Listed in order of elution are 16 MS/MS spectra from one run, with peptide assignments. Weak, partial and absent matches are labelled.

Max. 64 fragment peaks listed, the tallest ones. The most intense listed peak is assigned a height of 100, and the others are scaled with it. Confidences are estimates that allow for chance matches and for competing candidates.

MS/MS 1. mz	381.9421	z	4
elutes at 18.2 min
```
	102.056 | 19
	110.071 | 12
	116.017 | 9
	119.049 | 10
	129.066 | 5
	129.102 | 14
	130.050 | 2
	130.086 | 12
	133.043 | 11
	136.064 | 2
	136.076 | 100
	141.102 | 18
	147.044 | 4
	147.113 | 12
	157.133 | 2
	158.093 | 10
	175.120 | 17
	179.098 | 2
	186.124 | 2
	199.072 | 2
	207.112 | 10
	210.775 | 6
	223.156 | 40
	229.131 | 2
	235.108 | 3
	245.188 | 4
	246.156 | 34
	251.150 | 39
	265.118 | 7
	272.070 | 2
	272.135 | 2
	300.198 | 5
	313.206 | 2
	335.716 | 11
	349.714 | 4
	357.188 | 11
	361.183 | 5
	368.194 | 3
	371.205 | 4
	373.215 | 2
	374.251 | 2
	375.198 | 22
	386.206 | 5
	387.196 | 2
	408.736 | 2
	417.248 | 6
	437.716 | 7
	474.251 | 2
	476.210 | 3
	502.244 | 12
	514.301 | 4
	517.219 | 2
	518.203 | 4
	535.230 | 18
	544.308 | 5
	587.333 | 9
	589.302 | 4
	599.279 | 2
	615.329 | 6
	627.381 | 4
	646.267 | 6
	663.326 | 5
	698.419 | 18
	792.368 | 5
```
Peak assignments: Imm-E at 102.056; Imm-C(cam) at 133.043; Imm-Y at 136.076; y1-NH3+ at 158.093; y1+ at 175.120; y3-H2O++ at 179.098; internal AY-CO at 207.112; y2-NH3+ at 229.131; internal AY at 235.108; y2+ at 246.156; b6++ at 349.714; y3-H2O+ at 357.188; internal K[Carbamidomethyl]EA-H2O at 368.194; y3+ at 375.198; internal K[Carbamidomethyl]EA at 386.206; b4+ at 514.301; y4-H2O+ at 517.219; y4-NH3+ at 518.203; y4+ at 535.230; b5+ at 627.381; y5-H2O+ at 646.267; b6+ at 698.419
Likeliest peptide: KK[Carbamidomethyl]EALAYEC[Carbamidomethyl]EAR (prob. 30%); alternatively [Carbamidomethyl]-KKEALAYEC[Carbamidomethyl]EAR (prob. 25%); alternatively K[Carbamidomethyl]KEALAYEC[Carbamidomethyl]EAR (prob. 10%); alternatively KKE[Carbamidomethyl]ALAYEC[Carbamidomethyl]EAR (prob. 5%)
The peaks do not settle the modification site.

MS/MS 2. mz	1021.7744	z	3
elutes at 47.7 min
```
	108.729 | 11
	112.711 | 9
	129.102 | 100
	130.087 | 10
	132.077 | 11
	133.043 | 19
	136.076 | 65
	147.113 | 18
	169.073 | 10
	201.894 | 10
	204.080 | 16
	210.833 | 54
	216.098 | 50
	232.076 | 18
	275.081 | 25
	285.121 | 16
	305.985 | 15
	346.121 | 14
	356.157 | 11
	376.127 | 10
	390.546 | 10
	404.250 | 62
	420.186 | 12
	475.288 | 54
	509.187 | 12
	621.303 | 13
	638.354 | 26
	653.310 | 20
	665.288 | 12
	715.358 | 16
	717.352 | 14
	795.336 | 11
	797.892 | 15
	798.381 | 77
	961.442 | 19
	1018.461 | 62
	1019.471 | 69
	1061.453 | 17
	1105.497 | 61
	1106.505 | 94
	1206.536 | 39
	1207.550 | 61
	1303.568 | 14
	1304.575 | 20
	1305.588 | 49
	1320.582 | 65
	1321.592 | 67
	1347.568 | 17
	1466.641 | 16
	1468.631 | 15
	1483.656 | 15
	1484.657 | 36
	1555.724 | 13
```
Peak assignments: y1-H2O+ at 129.102; y1-NH3+ at 130.087; Imm-C(cam) at 133.043; Imm-Y at 136.076; y1+ at 147.113; internal C[Carbamidomethyl]A-CO at 204.080; internal TN at 216.098; internal C[Carbamidomethyl]A at 232.076; internal NC[Carbamidomethyl] at 275.081; internal TNC[Carbamidomethyl] at 376.127; y4+ at 404.250; y5+ at 475.288; y6+ at 638.354; b12-H2O++ at 665.288; b6+ at 715.358; y7+ at 798.381; y8+ at 961.442; y9+ at 1018.461; y9+ isotope at 1019.471; b9+ at 1061.453; y10+ at 1105.497; y10+ isotope at 1106.505; y11+ at 1206.536; y11+ isotope at 1207.550; y12-NH3+ at 1303.568; y12-NH3+ isotope at 1304.575; y12-NH3+ 2nd isotope at 1305.588; y12+ at 1320.582; y12+ isotope at 1321.592; b12+ at 1347.568; y13-NH3+ at 1466.641; y13+ at 1483.656; y13+ isotope at 1484.657
Likeliest peptide: MKNNNLN[Deamidated]C[Carbamidomethyl]AATNC[Carbamidomethyl]AYNTSGYC[Carbamidomethyl]YAGSIK as its M+2 isotope (prob. 55%); alternatively MKNNNLNC[Carbamidomethyl]AATN[Deamidated]C[Carbamidomethyl]AYNTSGYC[Carbamidomethyl]YAGSIK as its M+2 isotope (prob. 10%); alternatively MKNNNLNC[Carbamidomethyl]AATNC[Carbamidomethyl]AYNTSGYC[Carbamidomethyl]YAGSIK as its M+3 isotope (prob. 10%); alternatively MKNN[Deamidated]NLNC[Carbamidomethyl]AATNC[Carbamidomethyl]AYNTSGYC[Carbamidomethyl]YAGSIK as its M+2 isotope (prob. 5%)
The extra dalton could be deamidation or an isotope peak.

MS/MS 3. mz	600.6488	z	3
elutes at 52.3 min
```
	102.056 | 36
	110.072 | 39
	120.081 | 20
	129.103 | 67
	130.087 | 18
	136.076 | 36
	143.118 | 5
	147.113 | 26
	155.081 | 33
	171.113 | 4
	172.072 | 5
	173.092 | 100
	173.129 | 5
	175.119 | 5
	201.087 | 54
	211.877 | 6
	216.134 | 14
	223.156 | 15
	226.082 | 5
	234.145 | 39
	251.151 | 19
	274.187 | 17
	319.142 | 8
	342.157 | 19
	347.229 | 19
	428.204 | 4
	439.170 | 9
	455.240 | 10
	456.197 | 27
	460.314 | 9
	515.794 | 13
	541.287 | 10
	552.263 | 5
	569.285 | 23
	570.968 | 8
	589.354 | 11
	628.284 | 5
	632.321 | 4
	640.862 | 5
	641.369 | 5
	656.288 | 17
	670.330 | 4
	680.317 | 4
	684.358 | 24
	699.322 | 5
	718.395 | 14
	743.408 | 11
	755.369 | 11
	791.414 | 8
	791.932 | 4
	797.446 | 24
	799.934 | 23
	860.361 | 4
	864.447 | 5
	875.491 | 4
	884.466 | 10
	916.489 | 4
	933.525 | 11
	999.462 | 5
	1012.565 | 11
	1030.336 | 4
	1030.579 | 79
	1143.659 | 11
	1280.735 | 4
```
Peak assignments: Imm-E at 102.056; Imm-H at 110.072; Imm-F at 120.081; y1-H2O+ at 129.103; y1-NH3+ at 130.087; y1+ at 147.113; internal NG at 172.072; a2+ at 173.092; b2+ at 201.087; y2-H2O+ at 216.134; internal HL-CO at 223.156; y2+ at 234.145; internal HL at 251.151; internal NGF at 319.142; internal GFH at 342.157; y3+ at 347.229; internal GFHL at 455.240; internal NGFH at 456.197; y4+ at 460.314; y9++ at 515.794; y5+ at 589.354; a6+ at 628.284; y11++ at 640.862; y11++ isotope at 641.369; b6+ at 656.288; b12++ at 670.330; internal PSKEEI at 684.358; y6+ at 718.395; y14-NH3++ at 791.414; y14++ at 799.934; y15++ at 864.447; y8-NH3+ at 916.489; y8+ at 933.525; y9-H2O+ at 1012.565; y9+ at 1030.579; y10+ at 1143.659; y11+ at 1280.735
Likeliest peptide: AENGFHLPSKEEILSK as its M+1 isotope (prob. 99%)

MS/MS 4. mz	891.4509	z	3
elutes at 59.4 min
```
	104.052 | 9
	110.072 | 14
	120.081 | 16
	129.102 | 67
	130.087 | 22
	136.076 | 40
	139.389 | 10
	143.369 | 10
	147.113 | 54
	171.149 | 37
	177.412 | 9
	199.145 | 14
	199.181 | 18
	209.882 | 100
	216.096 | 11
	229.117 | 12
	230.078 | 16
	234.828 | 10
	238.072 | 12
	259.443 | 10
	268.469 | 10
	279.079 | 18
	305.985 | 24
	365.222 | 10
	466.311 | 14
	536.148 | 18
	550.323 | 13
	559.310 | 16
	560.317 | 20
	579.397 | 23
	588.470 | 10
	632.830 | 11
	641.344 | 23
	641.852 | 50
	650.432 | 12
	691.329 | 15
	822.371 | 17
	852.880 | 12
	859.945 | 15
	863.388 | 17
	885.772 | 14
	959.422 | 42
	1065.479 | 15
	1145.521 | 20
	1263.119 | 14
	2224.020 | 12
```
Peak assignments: Imm-M at 104.052; Imm-H at 110.072; y1-H2O+ at 129.102; y1-NH3+ at 130.087; y1+ at 147.113; internal GTG at 216.096; b4+ at 466.311; b5+ at 579.397; b13-NH3++ at 632.830; b13++ at 641.344; b6+ at 650.432; y6+ at 691.329; y7+ at 822.371; y8+ at 959.422; y10+ at 1145.521
Likeliest peptide: RIPVIAGTGSNNTMLSVHMSQEAEK as its M+2 isotope (prob. 90%)

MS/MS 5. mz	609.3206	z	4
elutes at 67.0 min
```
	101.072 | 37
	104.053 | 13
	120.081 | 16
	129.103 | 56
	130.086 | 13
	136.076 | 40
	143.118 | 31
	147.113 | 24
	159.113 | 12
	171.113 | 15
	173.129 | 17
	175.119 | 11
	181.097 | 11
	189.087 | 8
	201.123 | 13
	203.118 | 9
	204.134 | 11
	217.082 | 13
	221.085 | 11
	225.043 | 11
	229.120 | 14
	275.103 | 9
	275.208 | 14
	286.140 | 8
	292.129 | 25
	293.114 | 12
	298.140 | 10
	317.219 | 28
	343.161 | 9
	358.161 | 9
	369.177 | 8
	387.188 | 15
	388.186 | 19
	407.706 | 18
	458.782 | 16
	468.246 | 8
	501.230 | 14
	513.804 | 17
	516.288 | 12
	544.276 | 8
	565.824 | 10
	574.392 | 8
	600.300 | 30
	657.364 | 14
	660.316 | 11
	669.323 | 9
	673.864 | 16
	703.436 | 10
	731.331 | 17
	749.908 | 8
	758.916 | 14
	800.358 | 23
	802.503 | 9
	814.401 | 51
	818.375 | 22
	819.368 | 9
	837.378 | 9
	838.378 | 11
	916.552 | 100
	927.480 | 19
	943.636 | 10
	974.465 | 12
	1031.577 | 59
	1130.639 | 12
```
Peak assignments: Imm-M at 104.053; y1-H2O+ at 129.103; y1-NH3+ at 130.086; internal GL-CO at 143.118; y1+ at 147.113; internal GL at 171.113; internal TV-CO at 173.129; internal DT-CO at 189.087; internal TV at 201.123; internal DT at 217.082; internal EV at 229.120; y2+ at 275.208; internal GLD at 286.140; internal NEV at 343.161; internal GLDT at 387.188; y8++ at 458.782; b4+ at 501.230; y9++ at 516.288; b10++ at 544.276; y10++ at 565.824; y5+ at 574.392; b5+ at 600.300; y12++ at 673.864; y6+ at 703.436; b6+ at 731.331; y14-H2O++ at 749.908; y14++ at 758.916; b7-H2O+ at 800.358; y7+ at 802.503; b7+ at 818.375; y8+ at 916.552; b9+ at 974.465; y9+ at 1031.577; y10+ at 1130.639
Likeliest peptide: KENEVMSVGLDTVN[Deamidated]NVESLVKK as its M+1 isotope (prob. 85%)

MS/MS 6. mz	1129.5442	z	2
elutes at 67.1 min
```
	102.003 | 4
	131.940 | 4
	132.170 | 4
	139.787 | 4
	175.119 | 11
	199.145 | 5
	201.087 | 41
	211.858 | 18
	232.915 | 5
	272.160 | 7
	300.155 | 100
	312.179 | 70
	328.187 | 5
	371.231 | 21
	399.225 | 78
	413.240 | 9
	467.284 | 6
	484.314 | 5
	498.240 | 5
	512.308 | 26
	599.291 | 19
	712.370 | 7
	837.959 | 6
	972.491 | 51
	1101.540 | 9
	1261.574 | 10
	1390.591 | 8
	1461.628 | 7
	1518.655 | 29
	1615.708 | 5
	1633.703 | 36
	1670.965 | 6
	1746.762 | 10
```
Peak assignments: y1+ at 175.119; internal VV at 199.145; b2+ at 201.087; a3+ at 272.160; b3+ at 300.155; y2+ at 312.179; internal EVV at 328.187; a4+ at 371.231; b4+ at 399.225; a5+ at 484.314; y4+ at 498.240; b5+ at 512.308; y5+ at 599.291; y6+ at 712.370; y8+ at 972.491; y9+ at 1101.540; y10+ at 1261.574; y11+ at 1390.591; y12+ at 1461.628; y13+ at 1518.655; y14-H2O+ at 1615.708; y14+ at 1633.703; y15+ at 1746.762
Likeliest peptide: AEVVILN[Deamidated]GAEC[Carbamidomethyl]EPYLTADHR (prob. 90%)

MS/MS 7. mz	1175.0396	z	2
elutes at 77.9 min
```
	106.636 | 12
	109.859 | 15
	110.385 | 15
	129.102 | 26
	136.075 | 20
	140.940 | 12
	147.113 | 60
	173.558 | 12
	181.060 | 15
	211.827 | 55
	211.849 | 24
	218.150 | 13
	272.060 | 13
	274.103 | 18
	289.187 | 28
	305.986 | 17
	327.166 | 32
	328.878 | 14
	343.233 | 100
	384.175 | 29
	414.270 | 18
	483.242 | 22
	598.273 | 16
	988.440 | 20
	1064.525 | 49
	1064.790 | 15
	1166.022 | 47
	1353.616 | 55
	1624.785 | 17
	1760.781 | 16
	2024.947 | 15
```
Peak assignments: y1-H2O+ at 129.102; Imm-Y at 136.075; y1+ at 147.113; y2+ at 218.150; b3+ at 274.103; y3+ at 289.187; y18++ at 988.440; y9+ at 1064.525; prec-NH3++ at 1166.022; y12+ at 1353.616; y15+ at 1624.785
Likeliest peptide: ESGVYGMTGISSDFRDIEDAAK as its M+1 isotope (prob. 90%)

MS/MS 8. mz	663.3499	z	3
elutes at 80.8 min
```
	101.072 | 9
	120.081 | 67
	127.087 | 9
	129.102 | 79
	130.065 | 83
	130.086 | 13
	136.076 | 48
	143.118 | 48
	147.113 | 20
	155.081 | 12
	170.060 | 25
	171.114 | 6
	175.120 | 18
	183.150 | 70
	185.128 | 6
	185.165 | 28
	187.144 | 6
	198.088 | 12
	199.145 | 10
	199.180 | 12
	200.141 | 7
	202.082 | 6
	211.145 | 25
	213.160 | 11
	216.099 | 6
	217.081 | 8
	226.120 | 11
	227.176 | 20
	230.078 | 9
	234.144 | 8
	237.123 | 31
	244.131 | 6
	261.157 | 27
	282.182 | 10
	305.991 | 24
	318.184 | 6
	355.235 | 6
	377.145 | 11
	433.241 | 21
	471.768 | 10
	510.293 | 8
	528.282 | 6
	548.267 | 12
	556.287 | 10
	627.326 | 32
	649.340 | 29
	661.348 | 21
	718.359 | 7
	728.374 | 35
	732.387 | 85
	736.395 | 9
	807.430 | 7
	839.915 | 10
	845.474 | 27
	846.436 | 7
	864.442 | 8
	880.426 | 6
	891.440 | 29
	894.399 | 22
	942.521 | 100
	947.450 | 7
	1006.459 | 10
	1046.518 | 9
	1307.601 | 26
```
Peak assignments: Imm-Q at 101.072; Imm-F at 120.081; y1-H2O+ at 129.102; y1-NH3+ at 130.086; y1+ at 147.113; a2+ at 199.180; b2+ at 227.176; y2-NH3+ at 244.131; y2+ at 261.157; internal PIA at 282.182; b3+ at 355.235; internal FN[Deamidated]N at 377.145; y4+ at 433.241; y9++ at 471.768; internal PIALD at 510.293; y5+ at 548.267; y12-NH3++ at 627.326; y6+ at 661.348; y7+ at 732.387; y8+ at 845.474; y9+ at 942.521; b8+ at 947.450; b9+ at 1046.518
Likeliest peptide: LLQSEFN[Deamidated]NVPIALDTANK (prob. 45%); alternatively LLQSEFNN[Deamidated]VPIALDTANK (prob. 45%)

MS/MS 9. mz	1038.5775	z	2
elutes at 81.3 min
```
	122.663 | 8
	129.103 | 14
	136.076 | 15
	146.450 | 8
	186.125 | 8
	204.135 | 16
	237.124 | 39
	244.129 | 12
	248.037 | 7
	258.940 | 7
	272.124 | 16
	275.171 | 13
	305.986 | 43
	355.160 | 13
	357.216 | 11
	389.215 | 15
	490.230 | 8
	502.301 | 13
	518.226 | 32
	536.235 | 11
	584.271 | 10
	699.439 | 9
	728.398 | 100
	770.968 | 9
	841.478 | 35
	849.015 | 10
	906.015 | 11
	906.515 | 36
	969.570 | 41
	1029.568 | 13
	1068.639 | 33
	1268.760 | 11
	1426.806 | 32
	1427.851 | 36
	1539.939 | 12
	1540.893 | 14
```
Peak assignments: y1-H2O+ at 129.103; Imm-Y at 136.076; y2-H2O+ at 186.125; y2+ at 204.135; a2+ at 237.124; internal N[Deamidated]GV at 272.124; y3+ at 275.171; y4+ at 389.215; y5+ at 502.301; b5-H2O+ at 518.226; b5+ at 536.235; y7+ at 728.398; y8+ at 841.478; y18++ at 906.015; y18++ isotope at 906.515; y9+ at 969.570; prec-NH3++ at 1029.568; y10+ at 1068.639; y12+ at 1268.760; y14+ at 1426.806
Likeliest peptide: TYN[Deamidated]GVLGTTVVKLPELNAGK as its M+1 isotope (prob. 90%)

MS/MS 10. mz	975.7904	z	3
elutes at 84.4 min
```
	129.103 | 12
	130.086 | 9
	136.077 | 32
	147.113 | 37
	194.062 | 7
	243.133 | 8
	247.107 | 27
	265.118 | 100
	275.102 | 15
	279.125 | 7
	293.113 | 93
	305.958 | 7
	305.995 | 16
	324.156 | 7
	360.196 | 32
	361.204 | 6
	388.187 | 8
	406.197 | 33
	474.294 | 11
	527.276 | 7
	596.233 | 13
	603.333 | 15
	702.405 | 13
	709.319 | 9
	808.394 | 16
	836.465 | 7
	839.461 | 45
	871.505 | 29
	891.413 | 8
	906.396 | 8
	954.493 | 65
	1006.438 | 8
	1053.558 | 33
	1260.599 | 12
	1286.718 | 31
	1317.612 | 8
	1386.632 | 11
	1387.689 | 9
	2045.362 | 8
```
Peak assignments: y1-H2O+ at 129.103; y1-NH3+ at 130.086; Imm-Y at 136.077; y1+ at 147.113; internal LE at 243.133; a2+ at 265.118; b2-H2O+ at 275.102; b2+ at 293.113; b3-H2O+ at 388.187; b3+ at 406.197; y4+ at 474.294; y9++ at 527.276; y5+ at 603.333; y6+ at 702.405; y7+ at 839.461; y8+ at 954.493; y9+ at 1053.558; y12+ at 1386.632
Likeliest peptide: EYILEDDRYNNIDSMVN[Deamidated]HVEDLVK as its M+1 isotope (prob. 90%)

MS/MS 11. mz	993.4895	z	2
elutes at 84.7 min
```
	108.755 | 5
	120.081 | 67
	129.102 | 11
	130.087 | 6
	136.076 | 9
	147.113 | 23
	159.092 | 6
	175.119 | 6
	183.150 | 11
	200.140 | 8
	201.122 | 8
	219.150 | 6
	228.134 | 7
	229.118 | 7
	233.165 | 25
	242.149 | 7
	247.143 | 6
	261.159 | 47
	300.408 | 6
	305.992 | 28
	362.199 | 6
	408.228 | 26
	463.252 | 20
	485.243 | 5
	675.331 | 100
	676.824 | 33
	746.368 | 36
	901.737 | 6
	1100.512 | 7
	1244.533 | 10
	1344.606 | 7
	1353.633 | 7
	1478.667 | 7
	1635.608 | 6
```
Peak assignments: Imm-F at 120.081; y1-H2O+ at 129.102; y1-NH3+ at 130.087; y1+ at 147.113; internal NL-CO at 200.140; internal VT at 201.122; internal FV-CO at 219.150; internal NL at 228.134; a2+ at 233.165; internal FV at 247.143; b2+ at 261.159; y3+ at 362.199; b3+ at 408.228; y4+ at 463.252; y6+ at 675.331; y7+ at 746.368; y14+ at 1478.667
Likeliest peptide: LFFVTDAAM[Oxidation]NLAPDTNTK as its M+1 isotope (prob. 90%)

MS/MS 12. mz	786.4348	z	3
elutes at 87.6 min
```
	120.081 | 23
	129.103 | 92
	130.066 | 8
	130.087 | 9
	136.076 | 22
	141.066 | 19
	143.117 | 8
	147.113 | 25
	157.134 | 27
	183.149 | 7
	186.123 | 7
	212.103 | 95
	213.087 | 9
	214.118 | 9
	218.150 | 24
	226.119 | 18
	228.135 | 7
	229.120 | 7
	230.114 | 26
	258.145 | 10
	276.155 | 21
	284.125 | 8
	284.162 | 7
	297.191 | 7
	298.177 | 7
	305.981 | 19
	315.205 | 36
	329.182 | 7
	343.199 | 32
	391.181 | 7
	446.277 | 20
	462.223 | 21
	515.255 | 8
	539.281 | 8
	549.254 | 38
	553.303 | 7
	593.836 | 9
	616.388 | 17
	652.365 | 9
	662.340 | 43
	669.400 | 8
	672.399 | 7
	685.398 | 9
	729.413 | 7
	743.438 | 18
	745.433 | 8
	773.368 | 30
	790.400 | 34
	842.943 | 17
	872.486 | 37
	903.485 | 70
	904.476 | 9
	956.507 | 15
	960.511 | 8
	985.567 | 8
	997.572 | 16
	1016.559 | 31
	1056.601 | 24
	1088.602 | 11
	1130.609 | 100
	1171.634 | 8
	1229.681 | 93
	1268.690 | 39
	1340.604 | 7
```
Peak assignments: Imm-F at 120.081; y1-H2O+ at 129.103; y1-NH3+ at 130.087; y1+ at 147.113; b2+ at 186.123; y2+ at 218.150; internal PDA at 284.125; b4+ at 446.277; b6+ at 616.388; y6+ at 672.399; y7+ at 743.438; b7+ at 745.433; b16++ at 842.943; y8+ at 872.486; b9+ at 960.511; y9+ at 985.567; y10+ at 1056.601; b10+ at 1088.602; y11+ at 1171.634; y12+ at 1268.690
Likeliest peptide: KGFIGIETNKPDAIEAIQNVAK as its M+1 isotope (prob. 99%)

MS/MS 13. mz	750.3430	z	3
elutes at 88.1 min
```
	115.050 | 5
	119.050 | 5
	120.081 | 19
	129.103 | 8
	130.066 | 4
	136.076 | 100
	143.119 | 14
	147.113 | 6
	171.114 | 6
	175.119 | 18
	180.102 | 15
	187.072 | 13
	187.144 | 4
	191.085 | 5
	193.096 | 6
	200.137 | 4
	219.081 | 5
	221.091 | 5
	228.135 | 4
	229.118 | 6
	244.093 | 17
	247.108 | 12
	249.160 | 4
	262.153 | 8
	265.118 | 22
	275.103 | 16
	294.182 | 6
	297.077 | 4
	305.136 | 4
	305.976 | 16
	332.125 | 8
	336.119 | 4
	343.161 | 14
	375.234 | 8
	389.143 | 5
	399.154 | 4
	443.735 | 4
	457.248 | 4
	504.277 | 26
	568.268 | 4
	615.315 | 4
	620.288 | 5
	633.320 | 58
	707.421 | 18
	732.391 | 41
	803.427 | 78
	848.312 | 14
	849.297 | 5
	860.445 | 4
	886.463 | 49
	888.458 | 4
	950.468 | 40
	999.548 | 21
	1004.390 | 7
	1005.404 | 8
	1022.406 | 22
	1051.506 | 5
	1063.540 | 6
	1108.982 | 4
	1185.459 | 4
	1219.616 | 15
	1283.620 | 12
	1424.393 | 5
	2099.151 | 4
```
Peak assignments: internal GG at 115.050; Imm-Y at 136.076; internal AV-CO at 143.119; internal AV at 171.114; y1+ at 175.119; internal GE at 187.072; internal M[Oxidation]A-CO at 191.085; internal YG-CO at 193.096; internal M[Oxidation]A at 219.081; internal YG at 221.091; internal VE at 229.118; internal GGE at 244.093; y2+ at 262.153; a2+ at 265.118; b2-H2O+ at 275.103; b3-H2O+ at 332.125; y3+ at 375.234; b4-H2O+ at 389.143; y4+ at 504.277; y5-H2O+ at 615.315; y5+ at 633.320; y6+ at 732.391; y7+ at 803.427; b9-H2O+ at 848.312; y8-CH4SO+ at 886.463; y8+ at 950.468; y9-CH4SO+ at 999.548; b11-H2O+ at 1004.390; b11+ at 1022.406; y9+ at 1063.540; b12+ at 1185.459; y11+ at 1283.620
Likeliest peptide: EYGGEGGDTVGYIM[Oxidation]AVEELSR as its M+1 isotope (prob. 99%)

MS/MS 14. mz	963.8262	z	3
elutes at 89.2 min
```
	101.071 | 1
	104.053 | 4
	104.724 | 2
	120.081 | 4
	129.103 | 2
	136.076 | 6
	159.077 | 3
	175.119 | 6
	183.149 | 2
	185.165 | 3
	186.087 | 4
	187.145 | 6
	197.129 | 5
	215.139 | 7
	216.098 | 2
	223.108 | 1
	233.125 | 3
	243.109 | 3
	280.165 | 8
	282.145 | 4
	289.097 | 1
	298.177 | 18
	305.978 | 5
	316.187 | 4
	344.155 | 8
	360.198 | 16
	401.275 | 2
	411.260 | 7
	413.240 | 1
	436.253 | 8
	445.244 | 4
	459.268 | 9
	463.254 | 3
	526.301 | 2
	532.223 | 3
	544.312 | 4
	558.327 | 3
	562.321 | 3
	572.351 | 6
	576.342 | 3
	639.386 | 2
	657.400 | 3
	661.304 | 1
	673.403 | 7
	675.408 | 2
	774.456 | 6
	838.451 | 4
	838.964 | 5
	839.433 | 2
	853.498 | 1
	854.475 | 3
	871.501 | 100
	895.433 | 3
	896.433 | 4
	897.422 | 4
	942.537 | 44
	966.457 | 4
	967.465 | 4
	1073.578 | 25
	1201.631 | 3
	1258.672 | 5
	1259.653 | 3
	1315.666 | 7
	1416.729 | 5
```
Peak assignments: Imm-Q at 101.071; Imm-M at 104.053; Imm-F at 120.081; Imm-Y at 136.076; internal TG at 159.077; y1+ at 175.119; internal GQ at 186.087; a2+ at 187.145; b2-H2O+ at 197.129; b2+ at 215.139; internal NT at 216.098; internal GGQ at 243.109; b3-H2O+ at 298.177; b3+ at 316.187; internal TGGQ at 344.155; y3+ at 360.198; b4-H2O+ at 411.260; internal PTTL at 413.240; y8++ at 436.253; y4+ at 459.268; y9-NH3++ at 463.254; b5-H2O+ at 558.327; y5+ at 572.351; b5+ at 576.342; b6-H2O+ at 657.400; y6+ at 673.403; b6+ at 675.408; y8-NH3+ at 854.475; y8+ at 871.501; y9+ at 942.537; y10+ at 1073.578; y11+ at 1201.631; y14+ at 1416.729
Likeliest peptide: ITTIFVNNTTYGM[Oxidation]TGGQMAPTTLVGQR as its M+1 isotope (prob. 75%); alternatively ITTIFVNN[Deamidated]TTYGM[Oxidation]TGGQMAPTTLVGQR (prob. 5%); alternatively ITTIFVN[Deamidated]NTTYGM[Oxidation]TGGQMAPTTLVGQR (prob. 5%)
The extra dalton could be deamidation or an isotope peak.

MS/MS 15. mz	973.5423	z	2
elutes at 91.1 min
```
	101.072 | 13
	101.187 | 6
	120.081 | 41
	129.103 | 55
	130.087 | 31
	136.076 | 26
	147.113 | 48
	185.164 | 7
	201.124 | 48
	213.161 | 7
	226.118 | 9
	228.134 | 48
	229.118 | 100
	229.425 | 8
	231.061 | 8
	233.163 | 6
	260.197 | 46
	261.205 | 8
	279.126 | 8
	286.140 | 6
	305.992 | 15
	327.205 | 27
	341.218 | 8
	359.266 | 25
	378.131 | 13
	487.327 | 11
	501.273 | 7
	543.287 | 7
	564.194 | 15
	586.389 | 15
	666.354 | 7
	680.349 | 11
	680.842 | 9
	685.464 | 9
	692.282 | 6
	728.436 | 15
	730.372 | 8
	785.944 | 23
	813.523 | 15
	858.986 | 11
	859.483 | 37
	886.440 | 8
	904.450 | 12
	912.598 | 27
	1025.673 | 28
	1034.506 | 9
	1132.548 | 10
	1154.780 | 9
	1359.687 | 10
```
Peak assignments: Imm-Q at 101.072; Imm-F at 120.081; y1-H2O+ at 129.103; y1-NH3+ at 130.087; y1+ at 147.113; internal LV-CO at 185.164; a2+ at 201.124; internal LV at 213.161; internal VQ at 228.134; b2+ at 229.118; internal N[Deamidated]D at 231.061; y2+ at 260.197; internal VQV at 327.205; internal LVQ at 341.218; y3+ at 359.266; internal FN[Deamidated]D at 378.131; y4+ at 487.327; y5+ at 586.389; b12++ at 680.349; y6+ at 685.464; y7+ at 813.523; y15++ at 858.986; y15++ isotope at 859.483; y8+ at 912.598; y9+ at 1025.673; b10+ at 1132.548; b12+ at 1359.687
Likeliest peptide: VEFN[Deamidated]DADKLVQVVQVIK as its M+1 isotope (prob. 90%)

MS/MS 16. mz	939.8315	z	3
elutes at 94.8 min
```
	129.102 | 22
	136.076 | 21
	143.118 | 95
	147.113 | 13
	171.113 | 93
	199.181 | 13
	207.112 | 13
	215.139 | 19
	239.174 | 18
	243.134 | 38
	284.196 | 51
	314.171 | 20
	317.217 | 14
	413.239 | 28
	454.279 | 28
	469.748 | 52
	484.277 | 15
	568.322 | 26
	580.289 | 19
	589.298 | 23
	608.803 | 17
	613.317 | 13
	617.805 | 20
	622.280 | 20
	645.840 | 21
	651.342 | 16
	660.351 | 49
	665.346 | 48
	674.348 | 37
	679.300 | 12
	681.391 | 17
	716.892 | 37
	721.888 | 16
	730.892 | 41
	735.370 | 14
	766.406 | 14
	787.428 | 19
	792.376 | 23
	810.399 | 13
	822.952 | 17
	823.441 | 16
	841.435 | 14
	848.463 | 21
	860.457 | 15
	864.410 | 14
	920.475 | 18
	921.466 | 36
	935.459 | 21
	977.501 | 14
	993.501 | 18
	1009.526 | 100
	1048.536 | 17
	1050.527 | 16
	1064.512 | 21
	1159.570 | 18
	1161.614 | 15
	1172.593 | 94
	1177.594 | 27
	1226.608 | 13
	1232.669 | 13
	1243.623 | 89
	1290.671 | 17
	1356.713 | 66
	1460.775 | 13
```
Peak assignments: y1-H2O+ at 129.102; Imm-Y at 136.076; a2+ at 143.118; y1+ at 147.113; b2+ at 171.113; internal LE-CO at 215.139; internal LE at 243.134; b3+ at 284.196; internal LEA at 314.171; y3+ at 317.217; b4+ at 413.239; y4+ at 454.279; y8++ at 469.748; b5+ at 484.277; y5+ at 568.322; b12-H2O++ at 608.803; b6+ at 613.317; b12++ at 617.805; internal PC[Carbamidomethyl]INH at 622.280; b13-H2O++ at 665.346; b13++ at 674.348; internal PC[Carbamidomethyl]INHG at 679.300; b14-H2O++ at 721.888; b14++ at 730.892; b15++ at 787.428; b16++ at 822.952; y7+ at 841.435; b8-H2O+ at 860.457; y8-NH3+ at 921.466; b9+ at 993.501; y9+ at 1009.526; b10+ at 1050.527; y10+ at 1172.593; y11-NH3+ at 1226.608; y11+ at 1243.623; y12+ at 1356.713; b14+ at 1460.775
Likeliest peptide: AVLEAEKHDGPSLIIAYAPC[Carbamidomethyl]INHGLK as its M+1 isotope (prob. 50%); alternatively AVIEAEKHDGPSLIIAYAPC[Carbamidomethyl]INHGLK as its M+1 isotope (prob. 50%)
I/L variants: identical fragment masses.

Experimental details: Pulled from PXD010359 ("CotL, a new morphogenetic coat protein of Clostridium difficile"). Taxon: Clostridioides difficile 630. Sample conditions: strain: 630; material: spores; extract: total spore proteins, urea 8 M. The sample was digested using trypsin. The instrument was Q Exactive HF, and the fragmentation method was HCD.